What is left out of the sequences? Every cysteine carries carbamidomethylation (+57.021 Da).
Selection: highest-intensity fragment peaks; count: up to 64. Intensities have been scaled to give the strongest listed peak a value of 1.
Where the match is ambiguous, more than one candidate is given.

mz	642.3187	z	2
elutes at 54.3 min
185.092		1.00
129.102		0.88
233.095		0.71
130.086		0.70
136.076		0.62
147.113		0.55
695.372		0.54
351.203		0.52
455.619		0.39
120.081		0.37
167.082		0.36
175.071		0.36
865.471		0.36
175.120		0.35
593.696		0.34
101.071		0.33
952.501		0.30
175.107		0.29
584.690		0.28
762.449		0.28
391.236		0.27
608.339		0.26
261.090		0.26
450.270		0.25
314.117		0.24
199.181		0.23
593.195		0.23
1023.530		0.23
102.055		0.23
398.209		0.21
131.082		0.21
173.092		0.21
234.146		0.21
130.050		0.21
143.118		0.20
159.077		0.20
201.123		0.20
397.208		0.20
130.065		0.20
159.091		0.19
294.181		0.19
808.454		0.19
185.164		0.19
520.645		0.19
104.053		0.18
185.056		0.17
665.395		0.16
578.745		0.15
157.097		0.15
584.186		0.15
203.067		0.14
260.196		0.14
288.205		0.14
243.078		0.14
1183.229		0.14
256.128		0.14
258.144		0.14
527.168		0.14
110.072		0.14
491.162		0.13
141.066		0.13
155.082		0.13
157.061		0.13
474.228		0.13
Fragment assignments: 129.102 = y(1)-H2O | 233.095 = a(2) | 130.086 = y(1)-NH3 | 147.113 = y(1) | 695.372 = y(7) | 351.203 = y(3) | 120.081 = F immonium | 865.471 = y(9) | 952.501 = y(10) | 608.339 = y(6) | 261.090 = b(2) | 450.270 = y(4) | 314.117 = b(3)-H2O | 1023.530 = y(11) | 102.055 = a(1) | 294.181 = y(2) | 808.454 = y(8) | 104.053 = M immonium | 243.078 = b(2)-H2O | 258.144 = int. SGL
Hits:
1) EMASGLSSAVGFK, probability 99%
Formula: C55H90N14O19S
Theoretical neutral mass: 1282.6227 Da
Mass error: +0.1 ppm
Intensity explained: 41%
Residues whose order the peaks leave open: E1-M2, S8-A9

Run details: enzyme=trypsin. Spectra were acquired by HCD fragmentation; the instrument was Q Exactive.